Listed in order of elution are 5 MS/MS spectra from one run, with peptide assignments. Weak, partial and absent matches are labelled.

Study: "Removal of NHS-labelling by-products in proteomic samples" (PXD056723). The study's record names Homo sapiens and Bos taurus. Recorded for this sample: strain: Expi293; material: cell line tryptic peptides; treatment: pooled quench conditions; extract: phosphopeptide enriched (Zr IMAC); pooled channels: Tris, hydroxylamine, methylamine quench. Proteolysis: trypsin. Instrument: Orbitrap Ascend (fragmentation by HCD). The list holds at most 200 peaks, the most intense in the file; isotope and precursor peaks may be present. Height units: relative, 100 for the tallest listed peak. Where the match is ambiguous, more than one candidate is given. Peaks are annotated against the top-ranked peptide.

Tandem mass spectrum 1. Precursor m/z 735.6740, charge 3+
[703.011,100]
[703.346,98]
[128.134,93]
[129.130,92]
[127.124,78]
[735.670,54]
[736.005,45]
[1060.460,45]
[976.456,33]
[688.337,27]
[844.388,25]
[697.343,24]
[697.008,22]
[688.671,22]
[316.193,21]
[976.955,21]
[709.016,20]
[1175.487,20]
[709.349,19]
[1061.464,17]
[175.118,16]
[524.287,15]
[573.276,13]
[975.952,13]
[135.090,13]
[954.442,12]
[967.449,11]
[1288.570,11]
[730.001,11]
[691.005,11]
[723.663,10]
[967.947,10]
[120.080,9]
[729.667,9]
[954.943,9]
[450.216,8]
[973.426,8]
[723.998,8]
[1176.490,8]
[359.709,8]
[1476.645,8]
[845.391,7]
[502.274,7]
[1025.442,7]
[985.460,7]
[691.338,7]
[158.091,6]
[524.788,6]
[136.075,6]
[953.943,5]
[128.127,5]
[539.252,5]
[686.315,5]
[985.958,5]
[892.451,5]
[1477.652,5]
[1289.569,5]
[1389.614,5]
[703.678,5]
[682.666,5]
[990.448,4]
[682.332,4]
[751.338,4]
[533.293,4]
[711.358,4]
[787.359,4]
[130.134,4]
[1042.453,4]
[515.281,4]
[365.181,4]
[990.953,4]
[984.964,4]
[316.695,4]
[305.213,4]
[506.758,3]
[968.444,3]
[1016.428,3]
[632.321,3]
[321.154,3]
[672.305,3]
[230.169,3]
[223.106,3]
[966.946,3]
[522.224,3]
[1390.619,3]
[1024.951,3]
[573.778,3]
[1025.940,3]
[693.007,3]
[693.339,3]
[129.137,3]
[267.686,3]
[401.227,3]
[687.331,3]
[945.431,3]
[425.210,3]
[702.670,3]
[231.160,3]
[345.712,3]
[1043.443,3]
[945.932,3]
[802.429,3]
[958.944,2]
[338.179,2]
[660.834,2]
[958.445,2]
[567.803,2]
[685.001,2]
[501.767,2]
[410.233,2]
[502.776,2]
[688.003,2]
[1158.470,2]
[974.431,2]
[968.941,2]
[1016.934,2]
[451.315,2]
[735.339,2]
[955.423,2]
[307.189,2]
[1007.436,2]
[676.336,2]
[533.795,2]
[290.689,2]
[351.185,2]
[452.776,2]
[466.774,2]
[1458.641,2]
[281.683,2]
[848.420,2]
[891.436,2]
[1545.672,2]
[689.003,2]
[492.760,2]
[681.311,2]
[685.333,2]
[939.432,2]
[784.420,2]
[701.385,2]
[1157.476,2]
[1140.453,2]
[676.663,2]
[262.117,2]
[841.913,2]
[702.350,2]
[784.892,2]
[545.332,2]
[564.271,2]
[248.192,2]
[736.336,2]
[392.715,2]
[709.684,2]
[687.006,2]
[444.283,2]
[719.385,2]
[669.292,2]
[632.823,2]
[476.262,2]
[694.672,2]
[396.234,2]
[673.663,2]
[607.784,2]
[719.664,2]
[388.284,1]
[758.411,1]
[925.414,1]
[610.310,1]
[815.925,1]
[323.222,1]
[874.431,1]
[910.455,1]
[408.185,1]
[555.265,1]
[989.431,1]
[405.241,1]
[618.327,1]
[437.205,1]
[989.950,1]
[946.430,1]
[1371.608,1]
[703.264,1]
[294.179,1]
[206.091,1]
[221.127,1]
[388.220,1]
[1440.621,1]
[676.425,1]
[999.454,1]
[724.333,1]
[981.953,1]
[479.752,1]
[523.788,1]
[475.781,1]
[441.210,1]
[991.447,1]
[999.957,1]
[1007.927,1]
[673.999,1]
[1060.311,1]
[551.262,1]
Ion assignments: 175.118 is y1 | 338.179 is y2 | 425.210 is y3 | 539.252 is y4 | 686.315 is y5 | 787.359 is y6 | 844.388 is y7 | 973.426 is y8 | 1060.460 is y9 | 1175.487 is y10 | 1288.570 is y11 | 1389.614 is y12 | 1476.645 is y13 | 231.160 is b1^2 | 281.683 is b2^2 | 365.181 is b3^2 | 573.276 is b7^2 | 681.311 is b9^2 | 158.091 is y1-NH3 | 321.154 is y2-NH3 | 408.185 is y3-NH3 | 522.224 is y4-NH3 | 669.292 is y5-NH3 | 955.423 is y8-H2O | 1042.453 is y9-H2O | 1043.443 is y9-NH3 | 1157.476 is y10-H2O | 1158.470 is y10-NH3 | 1371.608 is y12-H2O | 1458.641 is y13-H2O | 1545.672 is y14-H3PO4 | 545.332 is b2-NH3 | 316.193 is b3-H3PO4^2 | 359.709 is b4-H3PO4^2 | 410.233 is b5-H3PO4^2 | 450.216 is b5-H2O^2 | 466.774 is b6-H3PO4^2 | 506.758 is b6-H2O^2 | 524.287 is b7-H3PO4^2 | 564.271 is b7-H2O^2 | 567.803 is b8-H3PO4^2 | 607.784 is b8-H2O^2 | 632.321 is b9-H3PO4^2 | 672.305 is b9-H2O^2 | 660.834 is b10-H3PO4^2 | 751.338 is b11-H2O^2 | 784.892 is b12-H3PO4^2 | 841.913 is b13-H3PO4^2 | 925.414 is b14-H2O^2 | 1007.436 is b15-NH3^2 | 703.011 is precursor-H3PO4^3 | 729.667 is precursor-H2O^3 | 735.670 is precursor^3 | 262.117 is internal FN | 120.080 is F immonium | 136.075 is Y immonium | 305.213 is whole tag | 127.124 is tag reporter | 128.127 is tag reporter | 128.134 is tag reporter | 129.130 is tag reporter | 129.137 is tag reporter | 130.134 is tag reporter | 316.695 is b3-H3PO4^2 13C | 524.788 is b7-H3PO4^2 13C | 573.778 is b7^2 13C | 632.823 is b9-H3PO4^2 13C | 703.346 is precursor-H3PO4^3 13C | 703.678 is precursor-H3PO4^3 13C2 | 730.001 is precursor-H2O^3 13C | 736.005 is precursor^3 13C | 736.336 is precursor^3 13C2 | 845.391 is y7 13C | 974.431 is y8 13C | 1061.464 is y9 13C | 1176.490 is y10 13C | 1289.569 is y11 13C | 1390.619 is y12 13C | 1477.652 is y13 13C
Proposed sequence: [+304.2071]-RTS[+79.9663]STLDSEGTFNSYR [highly likely]
Error: -3.2 ppm; Share of listed intensity explained: 65%; Observed mass: 2204.000 Da

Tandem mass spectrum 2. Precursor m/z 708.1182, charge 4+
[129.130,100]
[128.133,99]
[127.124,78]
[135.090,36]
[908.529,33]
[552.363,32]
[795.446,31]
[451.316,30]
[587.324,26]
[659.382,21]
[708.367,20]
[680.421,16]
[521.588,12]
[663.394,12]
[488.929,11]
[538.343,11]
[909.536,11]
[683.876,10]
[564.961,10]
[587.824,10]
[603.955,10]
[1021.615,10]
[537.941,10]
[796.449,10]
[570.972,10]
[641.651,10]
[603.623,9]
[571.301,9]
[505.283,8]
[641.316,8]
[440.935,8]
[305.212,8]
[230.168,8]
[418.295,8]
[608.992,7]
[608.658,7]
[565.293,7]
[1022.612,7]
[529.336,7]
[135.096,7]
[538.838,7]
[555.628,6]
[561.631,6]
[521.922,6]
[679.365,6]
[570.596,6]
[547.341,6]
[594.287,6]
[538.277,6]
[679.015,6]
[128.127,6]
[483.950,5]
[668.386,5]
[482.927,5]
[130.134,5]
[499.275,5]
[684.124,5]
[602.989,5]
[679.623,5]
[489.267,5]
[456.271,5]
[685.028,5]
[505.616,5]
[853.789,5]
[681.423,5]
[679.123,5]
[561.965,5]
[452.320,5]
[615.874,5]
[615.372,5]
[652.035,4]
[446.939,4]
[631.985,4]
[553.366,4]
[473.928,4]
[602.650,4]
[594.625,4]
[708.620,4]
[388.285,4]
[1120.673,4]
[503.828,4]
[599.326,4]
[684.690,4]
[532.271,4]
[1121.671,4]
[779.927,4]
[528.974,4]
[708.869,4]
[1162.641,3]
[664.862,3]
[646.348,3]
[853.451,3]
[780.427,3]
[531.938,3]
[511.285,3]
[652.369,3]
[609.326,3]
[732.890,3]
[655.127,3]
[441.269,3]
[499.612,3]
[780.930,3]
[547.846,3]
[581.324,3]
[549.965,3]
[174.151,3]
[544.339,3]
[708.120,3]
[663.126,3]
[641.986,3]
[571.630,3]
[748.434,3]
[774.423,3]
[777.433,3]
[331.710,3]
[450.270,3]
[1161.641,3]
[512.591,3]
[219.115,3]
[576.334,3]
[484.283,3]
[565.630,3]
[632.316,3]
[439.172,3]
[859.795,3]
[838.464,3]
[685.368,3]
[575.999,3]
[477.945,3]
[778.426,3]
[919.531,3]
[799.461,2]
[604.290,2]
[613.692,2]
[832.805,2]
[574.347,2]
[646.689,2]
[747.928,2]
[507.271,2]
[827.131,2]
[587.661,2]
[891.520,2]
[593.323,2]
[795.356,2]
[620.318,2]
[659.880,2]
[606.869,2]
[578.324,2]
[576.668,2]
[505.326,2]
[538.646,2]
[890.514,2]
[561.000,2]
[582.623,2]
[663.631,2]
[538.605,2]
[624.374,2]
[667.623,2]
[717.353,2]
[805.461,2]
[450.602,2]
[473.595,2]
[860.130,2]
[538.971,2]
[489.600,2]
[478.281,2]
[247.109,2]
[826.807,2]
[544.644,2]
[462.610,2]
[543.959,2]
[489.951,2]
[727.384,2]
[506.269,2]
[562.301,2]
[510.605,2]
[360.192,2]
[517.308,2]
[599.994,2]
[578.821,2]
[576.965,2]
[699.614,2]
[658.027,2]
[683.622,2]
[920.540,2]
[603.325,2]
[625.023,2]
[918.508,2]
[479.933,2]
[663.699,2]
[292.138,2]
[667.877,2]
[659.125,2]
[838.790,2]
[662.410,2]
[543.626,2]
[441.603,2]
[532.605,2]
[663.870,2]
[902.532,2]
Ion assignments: 451.316 is y1 | 552.363 is y2 | 680.421 is y3 | 795.446 is y4 | 908.529 is y5 | 1021.615 is y6 | 1120.673 is y7 | 779.927 is y11^2 | 418.295 is b1 | 505.326 is b2 | 521.588 is b8^3 | 570.596 is b9^3 | 603.623 is b10^3 | 641.316 is b11^3 | 679.015 is b12^3 | 717.353 is b13^3 | 662.410 is y3-H2O | 663.394 is y3-NH3 | 331.710 is y3-H2O^2 | 777.433 is y4-H2O | 778.426 is y4-NH3 | 890.514 is y5-H2O | 747.928 is y11-CH4SO^2 | 574.347 is b3-H3PO4 | 503.828 is b4-H3PO4^2 | 587.324 is b5-H3PO4^2 | 732.890 is b8-H3PO4^2 | 683.622 is precursor-H3PO4^4 | 708.120 is precursor^4 | 219.115 is internal M[+15.9949]V-CO | 247.109 is internal M[+15.9949]V | 292.138 is internal PGH | 360.192 is internal M[+15.9949]VI | 439.172 is internal PGHM[+15.9949] | 441.269 is internal VILD | 305.212 is whole tag | 127.124 is tag reporter | 128.127 is tag reporter | 128.133 is tag reporter | 129.130 is tag reporter | 130.134 is tag reporter | 452.320 is y1 13C | 521.922 is b8^3 13C | 553.366 is y2 13C | 587.824 is b5-H3PO4^2 13C | 603.955 is b10^3 13C | 604.290 is b10^3 13C2 | 641.651 is b11^3 13C | 641.986 is b11^3 13C2 | 681.423 is y3 13C | 748.434 is y11-CH4SO^2 13C | 780.427 is y11^2 13C | 780.930 is y11^2 13C2 | 796.449 is y4 13C | 891.520 is y5-H2O 13C | 909.536 is y5 13C | 1022.612 is y6 13C | 1121.671 is y7 13C
Proposed sequence: [+304.2071]-ISS[+79.9663]K[+304.2071]S[+79.9663]PGHM[+15.9949]VILDQTK[+304.2071] [highly likely] or [+304.2071]-IS[+79.9663]SK[+304.2071]S[+79.9663]PGHM[+15.9949]VILDQTK[+304.2071] [less likely]
Error: -10.4 ppm; Share of listed intensity explained: 54%; Observed mass: 2828.444 Da

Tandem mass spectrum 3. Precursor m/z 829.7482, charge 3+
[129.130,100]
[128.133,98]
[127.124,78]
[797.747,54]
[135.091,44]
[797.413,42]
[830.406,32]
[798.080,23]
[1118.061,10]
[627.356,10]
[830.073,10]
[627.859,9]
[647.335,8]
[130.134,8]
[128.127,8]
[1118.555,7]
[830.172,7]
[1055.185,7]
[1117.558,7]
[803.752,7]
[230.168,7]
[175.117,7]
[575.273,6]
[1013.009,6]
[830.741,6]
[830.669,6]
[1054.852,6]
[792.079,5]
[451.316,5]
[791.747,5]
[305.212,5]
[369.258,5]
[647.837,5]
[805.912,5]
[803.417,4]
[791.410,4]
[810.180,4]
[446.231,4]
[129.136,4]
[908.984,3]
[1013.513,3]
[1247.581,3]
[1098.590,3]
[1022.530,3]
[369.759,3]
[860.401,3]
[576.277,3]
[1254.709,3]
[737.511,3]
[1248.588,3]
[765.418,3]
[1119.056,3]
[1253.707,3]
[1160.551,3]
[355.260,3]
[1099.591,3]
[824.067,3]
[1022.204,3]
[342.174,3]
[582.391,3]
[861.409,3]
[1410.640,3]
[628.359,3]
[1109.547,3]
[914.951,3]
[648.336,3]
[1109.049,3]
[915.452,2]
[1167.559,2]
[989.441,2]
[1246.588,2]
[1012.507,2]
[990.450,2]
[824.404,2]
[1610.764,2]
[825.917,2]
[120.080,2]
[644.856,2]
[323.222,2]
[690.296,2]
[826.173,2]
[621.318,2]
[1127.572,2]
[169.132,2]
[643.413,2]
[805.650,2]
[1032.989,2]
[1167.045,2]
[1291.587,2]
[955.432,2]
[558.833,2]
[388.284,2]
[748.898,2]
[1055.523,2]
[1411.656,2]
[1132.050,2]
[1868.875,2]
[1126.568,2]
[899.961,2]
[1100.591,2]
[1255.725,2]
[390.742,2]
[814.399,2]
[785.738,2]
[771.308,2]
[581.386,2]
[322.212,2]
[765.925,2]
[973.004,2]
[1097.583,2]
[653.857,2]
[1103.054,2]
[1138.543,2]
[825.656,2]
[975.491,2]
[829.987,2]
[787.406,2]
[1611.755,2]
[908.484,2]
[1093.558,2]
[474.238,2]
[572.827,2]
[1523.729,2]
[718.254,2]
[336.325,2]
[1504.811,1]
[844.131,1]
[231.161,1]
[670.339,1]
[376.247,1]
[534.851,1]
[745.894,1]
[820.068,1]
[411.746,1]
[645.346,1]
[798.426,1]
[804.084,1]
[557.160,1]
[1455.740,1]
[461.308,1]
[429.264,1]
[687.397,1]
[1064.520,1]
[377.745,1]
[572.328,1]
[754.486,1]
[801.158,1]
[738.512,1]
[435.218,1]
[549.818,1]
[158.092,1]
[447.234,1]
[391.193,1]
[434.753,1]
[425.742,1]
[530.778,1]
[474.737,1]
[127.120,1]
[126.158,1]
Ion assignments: 175.117 is y1 | 446.231 is y4 | 575.273 is y5 | 690.296 is y6 | 860.401 is y8 | 989.441 is y9 | 1246.588 is y12 | 461.308 is b1 | 231.161 is b1^2 | 621.318 is b7^2 | 814.399 is b11^2 | 158.092 is y1-NH3 | 342.174 is y3-NH3 | 643.413 is b3-H3PO4 | 322.212 is b3-H3PO4^2 | 390.742 is b4-H3PO4^2 | 474.238 is b5-H2O^2 | 530.778 is b6-H2O^2 | 572.328 is b7-H3PO4^2 | 1610.764 is b11-NH3 | 765.418 is b11-H3PO4^2 | 824.067 is precursor-NH3^3 | 305.212 is whole tag | 127.120 is tag reporter | 127.124 is tag reporter | 128.127 is tag reporter | 128.133 is tag reporter | 129.130 is tag reporter | 129.136 is tag reporter | 130.134 is tag reporter | 447.234 is y4 13C | 474.737 is b5-H2O^2 13C | 572.827 is b7-H3PO4^2 13C | 576.277 is y5 13C | 765.925 is b11-H3PO4^2 13C | 824.404 is precursor-NH3^3 13C | 861.409 is y8 13C | 990.450 is y9 13C | 1247.581 is y12 13C | 1248.588 is y12 13C2 | 1611.755 is b11-NH3 13C
Proposed sequence: [+304.2071]-RIS[+79.9663]HSLYSGIEGLDESPSR [highly likely]
Error: +4.0 ppm; Share of listed intensity explained: 42%; Observed mass: 2486.223 Da

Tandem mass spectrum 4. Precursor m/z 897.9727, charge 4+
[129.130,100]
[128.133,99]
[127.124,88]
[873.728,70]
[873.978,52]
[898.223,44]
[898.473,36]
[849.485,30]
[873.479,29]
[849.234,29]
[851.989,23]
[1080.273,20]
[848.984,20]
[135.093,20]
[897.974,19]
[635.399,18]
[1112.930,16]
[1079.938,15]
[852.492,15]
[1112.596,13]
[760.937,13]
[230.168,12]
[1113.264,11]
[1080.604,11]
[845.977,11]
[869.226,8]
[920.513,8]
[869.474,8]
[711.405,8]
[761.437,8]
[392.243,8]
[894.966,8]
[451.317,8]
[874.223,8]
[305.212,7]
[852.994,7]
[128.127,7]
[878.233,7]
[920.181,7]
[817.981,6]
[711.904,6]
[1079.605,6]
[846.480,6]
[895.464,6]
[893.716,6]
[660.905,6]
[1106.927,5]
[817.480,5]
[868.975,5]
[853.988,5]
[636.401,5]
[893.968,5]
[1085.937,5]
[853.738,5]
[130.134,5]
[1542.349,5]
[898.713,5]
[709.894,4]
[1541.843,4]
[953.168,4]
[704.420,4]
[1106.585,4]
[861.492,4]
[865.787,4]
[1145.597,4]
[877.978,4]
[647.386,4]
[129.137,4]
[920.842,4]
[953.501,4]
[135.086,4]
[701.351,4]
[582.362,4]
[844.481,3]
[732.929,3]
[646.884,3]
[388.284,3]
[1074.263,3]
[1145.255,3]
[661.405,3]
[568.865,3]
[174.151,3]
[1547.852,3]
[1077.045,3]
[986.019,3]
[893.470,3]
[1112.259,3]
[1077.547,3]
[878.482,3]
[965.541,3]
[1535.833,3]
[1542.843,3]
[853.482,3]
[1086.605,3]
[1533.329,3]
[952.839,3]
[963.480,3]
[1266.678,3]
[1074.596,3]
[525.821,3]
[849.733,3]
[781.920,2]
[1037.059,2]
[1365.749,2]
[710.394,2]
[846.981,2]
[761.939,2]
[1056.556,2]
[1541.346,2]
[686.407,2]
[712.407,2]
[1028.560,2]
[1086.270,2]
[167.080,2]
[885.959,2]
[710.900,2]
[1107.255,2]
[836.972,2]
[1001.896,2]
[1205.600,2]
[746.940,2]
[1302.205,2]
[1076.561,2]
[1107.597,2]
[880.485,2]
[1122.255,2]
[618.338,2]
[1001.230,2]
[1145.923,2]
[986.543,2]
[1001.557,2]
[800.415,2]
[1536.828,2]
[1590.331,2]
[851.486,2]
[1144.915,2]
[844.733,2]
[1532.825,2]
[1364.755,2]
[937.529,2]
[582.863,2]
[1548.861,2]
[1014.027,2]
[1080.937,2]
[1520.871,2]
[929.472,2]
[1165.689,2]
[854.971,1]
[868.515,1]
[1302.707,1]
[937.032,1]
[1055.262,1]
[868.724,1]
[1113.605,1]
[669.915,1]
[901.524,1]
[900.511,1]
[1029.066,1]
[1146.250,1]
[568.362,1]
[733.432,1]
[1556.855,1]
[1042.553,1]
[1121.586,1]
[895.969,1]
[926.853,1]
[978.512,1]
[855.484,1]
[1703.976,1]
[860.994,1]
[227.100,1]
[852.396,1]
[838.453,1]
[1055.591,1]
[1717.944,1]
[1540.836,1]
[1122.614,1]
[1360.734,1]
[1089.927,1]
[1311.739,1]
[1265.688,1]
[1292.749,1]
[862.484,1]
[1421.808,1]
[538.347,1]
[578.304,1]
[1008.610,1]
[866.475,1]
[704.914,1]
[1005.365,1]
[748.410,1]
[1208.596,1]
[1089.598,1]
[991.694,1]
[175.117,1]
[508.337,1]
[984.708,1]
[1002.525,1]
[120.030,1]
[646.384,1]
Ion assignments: 451.317 is y1 | 538.347 is y2 | 635.399 is y3 | 709.894 is y7^2 | 781.920 is y9^2 | 894.966 is y11^2 | 392.243 is b1 | 618.338 is b3 | 525.821 is b4^2 | 582.362 is b5^2 | 646.884 is b6^2 | 1421.808 is b7 | 711.405 is b7^2 | 1520.871 is b8 | 760.937 is b8^2 | 817.480 is b9^2 | 1014.027 is b12^2 | 704.420 is y4-H3PO4 | 568.865 is y5-H3PO4^2 | 660.905 is y7-H3PO4^2 | 732.929 is y9-H3PO4^2 | 845.977 is y11-H3PO4^2 | 885.959 is y11-H2O^2 | 929.472 is y12-H3PO4^2 | 986.019 is y13-H3PO4^2 | 851.989 is b10-H3PO4^2 | 900.511 is b11-H3PO4^2 | 1037.059 is b14-H3PO4^2 | 1077.045 is b14-H2O^2 | 873.479 is precursor-H3PO4^4 | 893.470 is precursor-H2O^4 | 893.716 is precursor-NH3^4 | 897.974 is precursor^4 | 901.524 is internal PEK[+304.2071]IE | 305.212 is whole tag | 127.124 is tag reporter | 128.127 is tag reporter | 128.133 is tag reporter | 129.130 is tag reporter | 129.137 is tag reporter | 130.134 is tag reporter | 582.863 is b5^2 13C | 636.401 is y3 13C | 647.386 is b6^2 13C | 661.405 is y7-H3PO4^2 13C | 710.394 is y7^2 13C | 710.900 is y7^2 13C2 | 711.904 is b7^2 13C | 712.407 is b7^2 13C2 | 733.432 is y9-H3PO4^2 13C | 761.437 is b8^2 13C | 761.939 is b8^2 13C2 | 817.981 is b9^2 13C | 846.480 is y11-H3PO4^2 13C | 846.981 is y11-H3PO4^2 13C2 | 852.492 is b10-H3PO4^2 13C | 852.994 is b10-H3PO4^2 13C2 | 873.728 is precursor-H3PO4^4 13C | 873.978 is precursor-H3PO4^4 13C2 | 874.223 is precursor-H3PO4^4 13C3 | 893.968 is precursor-NH3^4 13C | 895.464 is y11^2 13C | 895.969 is y11^2 13C2 | 898.223 is precursor^4 13C | 898.473 is precursor^4 13C2 | 1077.547 is b14-H2O^2 13C
Proposed sequence: [+304.2071]-SPEK[+304.2071]IEEVLS[+79.9663]PEGSPSK[+304.2071]S[+79.9663]PSK[+304.2071] [almost certain]
Error: -7.4 ppm; Share of listed intensity explained: 62%; Observed mass: 3587.862 Da

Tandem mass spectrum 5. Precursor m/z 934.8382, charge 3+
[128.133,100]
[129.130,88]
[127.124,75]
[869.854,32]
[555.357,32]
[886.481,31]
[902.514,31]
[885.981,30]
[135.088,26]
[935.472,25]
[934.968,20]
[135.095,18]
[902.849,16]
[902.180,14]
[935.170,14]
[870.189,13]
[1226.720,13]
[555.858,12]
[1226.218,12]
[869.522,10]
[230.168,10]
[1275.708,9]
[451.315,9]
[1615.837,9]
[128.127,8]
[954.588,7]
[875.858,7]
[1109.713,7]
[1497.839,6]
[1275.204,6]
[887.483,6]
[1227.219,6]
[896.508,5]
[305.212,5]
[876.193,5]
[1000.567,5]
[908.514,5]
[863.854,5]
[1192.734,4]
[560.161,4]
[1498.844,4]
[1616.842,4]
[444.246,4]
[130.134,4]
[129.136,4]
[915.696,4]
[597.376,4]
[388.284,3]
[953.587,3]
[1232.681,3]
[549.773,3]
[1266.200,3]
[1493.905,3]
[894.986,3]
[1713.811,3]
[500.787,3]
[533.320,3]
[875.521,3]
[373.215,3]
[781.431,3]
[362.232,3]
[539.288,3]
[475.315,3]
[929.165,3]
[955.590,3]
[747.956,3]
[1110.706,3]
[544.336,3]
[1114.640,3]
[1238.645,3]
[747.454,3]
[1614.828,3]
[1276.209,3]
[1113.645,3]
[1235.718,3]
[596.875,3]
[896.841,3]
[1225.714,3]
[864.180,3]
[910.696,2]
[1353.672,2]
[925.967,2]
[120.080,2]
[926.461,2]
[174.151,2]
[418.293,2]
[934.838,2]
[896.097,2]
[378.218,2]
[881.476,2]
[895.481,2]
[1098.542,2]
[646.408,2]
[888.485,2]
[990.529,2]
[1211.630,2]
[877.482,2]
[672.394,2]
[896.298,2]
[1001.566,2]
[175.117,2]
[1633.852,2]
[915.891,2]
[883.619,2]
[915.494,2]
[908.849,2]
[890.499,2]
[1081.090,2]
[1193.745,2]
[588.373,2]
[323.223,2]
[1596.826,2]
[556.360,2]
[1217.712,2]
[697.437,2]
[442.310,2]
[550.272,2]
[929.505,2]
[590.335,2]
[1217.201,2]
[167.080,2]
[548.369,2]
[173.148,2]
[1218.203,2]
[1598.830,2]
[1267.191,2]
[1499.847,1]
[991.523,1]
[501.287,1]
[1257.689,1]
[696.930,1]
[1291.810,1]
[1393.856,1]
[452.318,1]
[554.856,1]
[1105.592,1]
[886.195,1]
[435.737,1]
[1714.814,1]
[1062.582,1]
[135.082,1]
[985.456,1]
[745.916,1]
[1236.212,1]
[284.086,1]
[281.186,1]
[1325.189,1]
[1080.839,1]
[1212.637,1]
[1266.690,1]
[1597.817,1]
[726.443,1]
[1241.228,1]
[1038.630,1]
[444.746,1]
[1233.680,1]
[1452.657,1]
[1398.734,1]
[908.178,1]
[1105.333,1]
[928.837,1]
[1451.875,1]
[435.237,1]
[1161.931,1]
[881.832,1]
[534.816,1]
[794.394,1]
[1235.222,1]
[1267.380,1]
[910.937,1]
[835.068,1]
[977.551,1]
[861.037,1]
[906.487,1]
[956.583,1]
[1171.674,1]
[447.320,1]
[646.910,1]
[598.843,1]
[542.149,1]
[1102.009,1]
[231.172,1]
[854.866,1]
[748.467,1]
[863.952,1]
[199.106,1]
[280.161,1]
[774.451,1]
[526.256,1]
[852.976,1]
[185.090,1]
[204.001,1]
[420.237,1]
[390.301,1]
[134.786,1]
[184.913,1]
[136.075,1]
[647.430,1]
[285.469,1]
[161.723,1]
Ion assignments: 451.315 is y1 | 883.619 is y2 | 442.310 is y2^2 | 1109.713 is y4 | 555.357 is y4^2 | 745.916 is y7^2 | 852.976 is y9^2 | 1081.090 is y13^2 | 362.232 is b1 | 475.315 is b2 | 985.456 is b6 | 1098.542 is b7 | 1211.630 is b8 | 1192.734 is y5-H3PO4 | 596.875 is y5-H3PO4^2 | 1291.810 is y6-H3PO4 | 646.408 is y6-H3PO4^2 | 696.930 is y7-H3PO4^2 | 1493.905 is y8-H3PO4 | 747.454 is y8-H3PO4^2 | 544.336 is b3-H3PO4 | 672.394 is b4-H3PO4 | 1000.567 is b7-H3PO4 | 1113.645 is b8-H3PO4 | 447.320 is a2 | 902.180 is precursor-H3PO4^3 | 928.837 is precursor-H2O^3 | 929.165 is precursor-NH3^3 | 934.838 is precursor^3 | 305.212 is whole tag | 127.124 is tag reporter | 128.127 is tag reporter | 128.133 is tag reporter | 129.130 is tag reporter | 129.136 is tag reporter | 130.134 is tag reporter | 452.318 is y1 13C | 555.858 is y4^2 13C | 556.360 is y4^2 13C2 | 597.376 is y5-H3PO4^2 13C | 646.910 is y6-H3PO4^2 13C | 697.437 is y7-H3PO4^2 13C | 747.956 is y8-H3PO4^2 13C | 902.514 is precursor-H3PO4^3 13C | 902.849 is precursor-H3PO4^3 13C2 | 929.505 is precursor-NH3^3 13C | 1001.566 is b7-H3PO4 13C | 1114.640 is b8-H3PO4 13C | 1193.745 is y5-H3PO4 13C | 1212.637 is b8 13C
Proposed sequence: [+304.2071]-GIS[+79.9663]QTNLITTVT[+79.9663]PEK[+304.2071]K[+304.2071] [more likely than not] or [+304.2071]-GISQT[+79.9663]NLITTVT[+79.9663]PEK[+304.2071]K[+304.2071] [less likely]
Observed mass: 2801.493 Da